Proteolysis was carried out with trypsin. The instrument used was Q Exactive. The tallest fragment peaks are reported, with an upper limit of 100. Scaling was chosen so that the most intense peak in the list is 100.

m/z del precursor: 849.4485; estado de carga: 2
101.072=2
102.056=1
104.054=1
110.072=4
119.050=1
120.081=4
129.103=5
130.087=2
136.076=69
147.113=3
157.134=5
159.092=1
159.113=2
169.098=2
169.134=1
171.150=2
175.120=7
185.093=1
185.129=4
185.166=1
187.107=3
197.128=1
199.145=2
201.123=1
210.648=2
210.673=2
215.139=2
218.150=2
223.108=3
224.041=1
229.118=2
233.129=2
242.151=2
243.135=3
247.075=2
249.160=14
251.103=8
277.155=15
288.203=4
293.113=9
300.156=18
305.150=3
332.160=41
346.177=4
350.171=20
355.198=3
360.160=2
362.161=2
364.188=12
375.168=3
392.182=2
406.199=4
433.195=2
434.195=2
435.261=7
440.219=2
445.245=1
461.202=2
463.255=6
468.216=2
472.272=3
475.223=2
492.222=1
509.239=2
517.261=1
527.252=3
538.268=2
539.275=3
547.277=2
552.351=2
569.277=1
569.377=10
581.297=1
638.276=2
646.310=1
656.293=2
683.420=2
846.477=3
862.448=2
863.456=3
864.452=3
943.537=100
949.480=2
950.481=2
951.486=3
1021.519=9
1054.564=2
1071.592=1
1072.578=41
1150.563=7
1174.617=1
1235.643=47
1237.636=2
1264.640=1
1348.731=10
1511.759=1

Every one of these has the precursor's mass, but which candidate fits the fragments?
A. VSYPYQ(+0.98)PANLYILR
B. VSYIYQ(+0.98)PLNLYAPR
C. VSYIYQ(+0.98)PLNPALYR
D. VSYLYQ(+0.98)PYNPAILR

Candidate D.

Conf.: secure
Fragment assignments: y1 175.120; y2 288.203; y5 569.377; y6 683.420; y7 846.477; y8 943.537; y8^2+ 472.272; y9 1072.578; y10 1235.643; y11 1348.731; b2 187.107; b3 350.171; b4 463.255; y5-17 552.351; b2-18 169.098; b3-18 332.160; b4-18 445.245; a2 159.113; a4 435.261; AI-28 internal 157.134; AI internal 185.129; SY-28 internal 223.108; YL-28 internal 249.160; SY internal 251.103; YL internal 277.155; YQ(+0.98) internal 293.113; SYL-18 internal 346.177; SYL internal 364.188; PYN internal 375.168; LYQ(+0.98) internal 406.199; YLY internal 440.219; SYLY internal 527.252; imm(Y) 136.076